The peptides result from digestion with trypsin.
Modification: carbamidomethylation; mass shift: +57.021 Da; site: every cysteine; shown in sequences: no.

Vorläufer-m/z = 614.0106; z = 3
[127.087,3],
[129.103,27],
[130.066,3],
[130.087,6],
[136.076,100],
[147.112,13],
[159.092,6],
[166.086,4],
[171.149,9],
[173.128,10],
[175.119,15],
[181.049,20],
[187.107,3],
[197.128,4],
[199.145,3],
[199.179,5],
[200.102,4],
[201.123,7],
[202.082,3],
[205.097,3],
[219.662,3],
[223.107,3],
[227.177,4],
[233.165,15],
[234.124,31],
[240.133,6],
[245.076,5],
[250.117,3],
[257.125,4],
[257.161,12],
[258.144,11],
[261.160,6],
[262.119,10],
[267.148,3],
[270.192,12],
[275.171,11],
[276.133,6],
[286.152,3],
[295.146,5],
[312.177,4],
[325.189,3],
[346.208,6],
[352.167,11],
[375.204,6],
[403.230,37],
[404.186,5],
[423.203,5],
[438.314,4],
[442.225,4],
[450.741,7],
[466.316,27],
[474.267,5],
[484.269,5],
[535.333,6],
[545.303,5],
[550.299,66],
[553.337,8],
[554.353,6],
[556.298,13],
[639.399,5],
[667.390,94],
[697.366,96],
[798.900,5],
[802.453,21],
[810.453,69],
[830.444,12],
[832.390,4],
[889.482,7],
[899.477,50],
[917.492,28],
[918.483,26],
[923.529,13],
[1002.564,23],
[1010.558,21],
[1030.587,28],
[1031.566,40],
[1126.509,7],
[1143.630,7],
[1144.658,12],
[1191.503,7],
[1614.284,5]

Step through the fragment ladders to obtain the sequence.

The precursor at m/z 614.0106, charge 3+, has a neutral mass of 1839.010 Da.

y series from the C-terminal end, starting value H2O + H+ (19.018):
y1 147.112: +128.094 = K
y2 275.171: +128.059 = Q
y3 346.208: +71.037 = A
y4 403.230: +57.022 = G
y5 550.299: +147.069 = F
y6 697.366: +147.067 = F
y7 810.453: +113.087 = L/I
y8 923.529: +113.076 = L/I
y9 1010.558: +87.029 = S
Gap from the last y ion to MH+: 829.46 = a stretch of undetermined residues

b series, reading in from the N-terminus, initial value a proton (1.007):
b2 270.192: +269.185 = possibly L/I + R (order not shown)
b4 466.316: +196.124 = possibly P + V (order not shown)
b5 553.337: +87.021 = S
b6 667.390: +114.053 = N
b7 830.444: +163.054 = Y
b8 917.492: +87.048 = S
b9 1030.587: +113.095 = L/I

Together the steps give {269.185}{196.124}SNYSLLFFGAQK, with each open stretch written as its mass. Mass does not tell L from I, so L stands for either.

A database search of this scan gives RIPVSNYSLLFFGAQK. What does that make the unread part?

Gap 269.185 -> RI (269.185)
Gap 196.124 -> PV (196.121)
Total: 1839.004 Da calculated, 1839.010 Da from the precursor.

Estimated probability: 99%
Interpreted peaks:
147.11  y1 +K
275.17  y2 +Q
346.21  y3 +A
403.23  y4 +G
550.30  y5 +F
697.37  y6 +F
810.45  y7 +L
923.53  y8 +L
1010.56  y9 +S
270.19  b2 +RI
466.32  b4 +PV
553.34  b5 +S
667.39  b6 +N
830.44  b7 +Y
917.49  b8 +S
1030.59  b9 +L
1143.63  b10 +L
129.10  y1-H2O
130.09  y1-NH3
257.16  y2-H2O
258.14  y2-NH3
127.09  b2-NH3^2+
175.12  b3-H2O^2+
535.33  b5-H2O
325.19  b6-H2O^2+
899.48  b8-H2O
450.74  b8-NH3^2+
802.45  a7
173.13  int. SL-CO
187.11  int. VS
197.13  int. PV
199.18  int. LL-CO
200.10  int. AQ
201.12  int. SL
202.08  int. SN
205.10  int. FG
227.18  int. LL
233.17  int. LF-CO
257.13  int. GAQ
261.16  int. LF
267.15  int. FF-CO
276.13  int. FGA
295.15  int. FF
352.17  int. FFG
423.20  int. FFGA
136.08  immonium Y